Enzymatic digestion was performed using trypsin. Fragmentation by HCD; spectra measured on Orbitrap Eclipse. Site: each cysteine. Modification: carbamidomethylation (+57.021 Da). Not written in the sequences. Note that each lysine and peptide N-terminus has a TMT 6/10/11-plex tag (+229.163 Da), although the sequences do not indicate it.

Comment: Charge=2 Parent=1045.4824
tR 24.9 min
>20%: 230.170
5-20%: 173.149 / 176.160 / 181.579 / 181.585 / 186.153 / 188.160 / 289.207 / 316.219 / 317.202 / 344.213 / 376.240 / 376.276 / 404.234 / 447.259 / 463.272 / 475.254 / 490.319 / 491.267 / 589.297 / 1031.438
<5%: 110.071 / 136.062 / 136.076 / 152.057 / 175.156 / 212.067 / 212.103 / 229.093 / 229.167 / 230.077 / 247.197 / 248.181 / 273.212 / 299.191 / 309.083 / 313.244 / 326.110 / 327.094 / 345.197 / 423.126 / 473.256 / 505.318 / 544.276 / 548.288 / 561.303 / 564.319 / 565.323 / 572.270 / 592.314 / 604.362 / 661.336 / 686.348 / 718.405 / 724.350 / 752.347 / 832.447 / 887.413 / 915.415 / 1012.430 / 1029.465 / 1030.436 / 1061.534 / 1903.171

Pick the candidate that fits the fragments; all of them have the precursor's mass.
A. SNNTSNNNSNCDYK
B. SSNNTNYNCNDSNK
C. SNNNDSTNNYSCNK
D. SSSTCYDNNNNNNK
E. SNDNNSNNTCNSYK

SSSTCYDNNNNNNK, choice D. Compare the matched b and y ions: 2 for A, 4 for B, 3 for C, 12 for D and 2 for E.

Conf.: near certain, 99%
Fragment annotation: 376.276 -> y1; 490.319 -> y2; 604.362 -> y3; 718.405 -> y4; 832.447 -> y5; 317.202 -> b1; 404.234 -> b2; 491.267 -> b3; 592.314 -> b4; 752.347 -> b5; 915.415 -> b6; 1030.436 -> b7; 473.256 -> b3-H2O; 1012.430 -> b7-H2O; 289.207 -> a1; 376.240 -> a2; 463.272 -> a3; 564.319 -> a4; 724.350 -> a5; 887.413 -> a6; 136.076 -> imm. Y; 230.170 -> whole tag